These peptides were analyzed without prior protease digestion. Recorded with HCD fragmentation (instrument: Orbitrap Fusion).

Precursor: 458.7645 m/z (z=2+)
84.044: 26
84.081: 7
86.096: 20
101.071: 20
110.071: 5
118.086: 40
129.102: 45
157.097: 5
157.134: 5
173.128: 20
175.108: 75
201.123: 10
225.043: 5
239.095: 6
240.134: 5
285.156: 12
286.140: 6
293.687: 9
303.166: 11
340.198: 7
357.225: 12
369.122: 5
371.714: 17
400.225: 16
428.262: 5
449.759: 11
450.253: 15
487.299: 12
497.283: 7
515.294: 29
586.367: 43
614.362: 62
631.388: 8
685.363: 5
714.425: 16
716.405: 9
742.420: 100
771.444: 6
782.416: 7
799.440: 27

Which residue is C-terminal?
The residue is valine (V).

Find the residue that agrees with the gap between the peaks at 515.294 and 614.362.
The separation is 99.068, consistent with valine (V) at residue mass 99.068.

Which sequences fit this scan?
SLRASVQGV (confidence 0.99)

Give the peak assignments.
y(1): 118.086
y(2): 175.108
y(3): 303.166
y(7): 716.405
b(2): 201.123
b(3): 357.225
b(4): 428.262
b(5): 515.294
b(6): 614.362
b(7): 742.420
b(7)^2: 371.714
b(8): 799.440
b(8)^2: 400.225
y(2)-H2O: 157.097
y(3)-H2O: 285.156
y(3)-NH3: 286.140
b(3)-NH3: 340.198
b(5)-H2O: 497.283
b(8)-NH3: 782.416
a(2): 173.128
a(5): 487.299
a(6): 586.367
a(7): 714.425
a(8): 771.444
p-H2O^2: 449.759
p-NH3^2: 450.253
imm. Q-NH3: 84.044
imm. L/I: 86.096
imm. Q: 101.071

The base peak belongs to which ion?
The peak at m/z 742.420 is b(7): the first 7 residues (SLRASVQ), charge 1+.